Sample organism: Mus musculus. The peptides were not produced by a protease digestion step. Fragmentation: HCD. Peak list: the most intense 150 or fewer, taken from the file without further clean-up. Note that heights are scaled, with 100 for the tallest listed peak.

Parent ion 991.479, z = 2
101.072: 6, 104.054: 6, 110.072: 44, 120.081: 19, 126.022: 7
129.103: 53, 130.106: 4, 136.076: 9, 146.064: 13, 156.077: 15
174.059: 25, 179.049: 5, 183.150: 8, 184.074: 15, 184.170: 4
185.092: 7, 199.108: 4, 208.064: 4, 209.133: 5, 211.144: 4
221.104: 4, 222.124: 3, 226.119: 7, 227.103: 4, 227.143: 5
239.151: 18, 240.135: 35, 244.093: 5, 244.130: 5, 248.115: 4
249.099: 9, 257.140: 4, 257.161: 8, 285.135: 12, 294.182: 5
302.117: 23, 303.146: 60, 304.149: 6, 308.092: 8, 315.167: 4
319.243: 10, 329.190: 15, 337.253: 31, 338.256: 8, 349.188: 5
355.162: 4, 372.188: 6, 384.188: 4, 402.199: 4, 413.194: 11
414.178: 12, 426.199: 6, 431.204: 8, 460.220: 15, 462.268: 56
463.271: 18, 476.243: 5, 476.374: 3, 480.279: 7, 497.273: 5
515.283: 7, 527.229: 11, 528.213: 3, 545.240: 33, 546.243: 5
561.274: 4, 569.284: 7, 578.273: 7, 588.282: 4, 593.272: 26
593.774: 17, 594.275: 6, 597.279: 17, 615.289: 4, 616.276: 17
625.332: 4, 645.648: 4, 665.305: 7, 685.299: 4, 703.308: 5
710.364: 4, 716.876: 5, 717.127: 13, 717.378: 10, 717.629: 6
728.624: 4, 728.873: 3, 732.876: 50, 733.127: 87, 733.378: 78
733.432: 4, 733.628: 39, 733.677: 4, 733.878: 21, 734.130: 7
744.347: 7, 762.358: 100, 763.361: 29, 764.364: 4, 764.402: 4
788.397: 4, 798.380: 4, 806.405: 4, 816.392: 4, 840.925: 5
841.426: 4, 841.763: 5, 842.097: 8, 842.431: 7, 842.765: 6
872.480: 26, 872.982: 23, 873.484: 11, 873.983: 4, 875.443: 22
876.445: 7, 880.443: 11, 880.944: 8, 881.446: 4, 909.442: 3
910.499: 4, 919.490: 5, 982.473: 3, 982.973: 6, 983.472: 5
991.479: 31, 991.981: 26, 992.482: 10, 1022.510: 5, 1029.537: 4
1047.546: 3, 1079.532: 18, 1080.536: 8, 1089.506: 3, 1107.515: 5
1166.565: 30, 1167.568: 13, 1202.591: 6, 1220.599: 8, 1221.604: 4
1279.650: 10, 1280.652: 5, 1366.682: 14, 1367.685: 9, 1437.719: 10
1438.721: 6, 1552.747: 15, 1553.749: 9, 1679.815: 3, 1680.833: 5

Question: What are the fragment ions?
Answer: imm Q at 101.072; imm M at 104.054; imm H at 110.072; imm F at 120.081; a(1) at 146.064; b(1) at 174.059; y(2)-18 at 285.135; b(2) at 302.117; y(2) at 303.146; y(2) iso1 at 304.149; int KDA at 315.167; int QKD at 372.188; int KDAS at 402.199; y(3)-18 at 413.194; y(3)-17 at 414.178; y(3) at 431.204; int PSFQ at 460.220; b(4)-18 at 527.229; b(4)-17 at 528.213; b(4) at 545.240; b(4) iso1 at 546.243; y(4) at 578.273; a(5) at 588.282; int PSFQH at 597.279; b(5) at 616.276; y(5) at 665.305; b(6)-18 at 685.299; b(6) at 703.308; y(13)-18^2+ at 710.364; y(6)-18 at 744.347; y(6) at 762.358; y(6) iso1 at 763.361; y(6) iso2 at 764.364; a(7) at 788.397; b(7)-18 at 798.380; b(7) at 816.392; y(15)^2+ at 840.925; y(15)^2+ iso1 at 841.426; y(7) at 875.443; y(7) iso1 at 876.445; parent-18^2+ at 982.473; parent-17^2+ at 982.973; parent-17^2+ iso1 at 983.472; parent^2+ at 991.479; parent^2+ iso1 at 991.981; parent^2+ iso2 at 992.482; y(8) at 1022.510; y(9) at 1079.532; y(9) iso1 at 1080.536; b(10)-18 at 1089.506; b(10) at 1107.515; y(10) at 1166.565; y(10) iso1 at 1167.568; b(11)-18 at 1202.591; b(11) at 1220.599; b(11) iso1 at 1221.604; y(11) at 1279.650; y(11) iso1 at 1280.652; y(12) at 1366.682; y(12) iso1 at 1367.685; y(13) at 1437.719; y(13) iso1 at 1438.721; y(14) at 1552.747; y(14) iso1 at 1553.749; b(15) at 1679.815; y(15) at 1680.833

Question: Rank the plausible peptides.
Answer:
1. (ac)-MQKDASLSGFLPSFQHF: 99%